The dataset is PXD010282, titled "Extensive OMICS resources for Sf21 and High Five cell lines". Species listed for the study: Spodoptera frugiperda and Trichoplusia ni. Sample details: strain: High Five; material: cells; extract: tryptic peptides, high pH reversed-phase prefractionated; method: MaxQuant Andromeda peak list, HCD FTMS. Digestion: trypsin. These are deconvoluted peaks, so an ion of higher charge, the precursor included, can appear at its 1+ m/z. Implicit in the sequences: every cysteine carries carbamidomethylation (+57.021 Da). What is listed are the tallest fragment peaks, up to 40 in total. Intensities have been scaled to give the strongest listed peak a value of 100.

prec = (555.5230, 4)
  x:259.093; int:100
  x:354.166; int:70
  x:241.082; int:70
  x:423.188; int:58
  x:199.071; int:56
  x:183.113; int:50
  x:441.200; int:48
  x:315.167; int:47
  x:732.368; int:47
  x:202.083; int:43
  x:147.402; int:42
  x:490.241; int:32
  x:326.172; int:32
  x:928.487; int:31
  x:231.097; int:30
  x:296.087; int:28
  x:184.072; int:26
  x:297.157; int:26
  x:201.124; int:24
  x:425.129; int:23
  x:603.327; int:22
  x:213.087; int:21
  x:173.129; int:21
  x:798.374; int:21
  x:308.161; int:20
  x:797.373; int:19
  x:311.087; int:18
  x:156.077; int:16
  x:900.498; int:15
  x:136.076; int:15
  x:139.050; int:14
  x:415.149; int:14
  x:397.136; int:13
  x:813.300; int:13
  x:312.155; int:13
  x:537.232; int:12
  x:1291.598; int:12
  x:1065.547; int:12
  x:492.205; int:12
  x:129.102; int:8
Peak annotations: y1-H2O 129.102, immonium Y 136.076, b4 490.241, b5 603.327, b6 732.368, a8 900.498, b8 928.487, b9 1065.547, y10 1291.598
Sequences that fit:
1. ARDFIEPVHMFDYNHISK, probability 90%
PTMs: none
Chemical formula: C101H147N27O28S
Theoretical neutral mass: 2218.0630 Da
Precursor error: -0.0 ppm
Intensity explained: 16%
Backbone bonds with an ion: 5 of 17
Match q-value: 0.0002
Precursor neutral mass: 2218.063 Da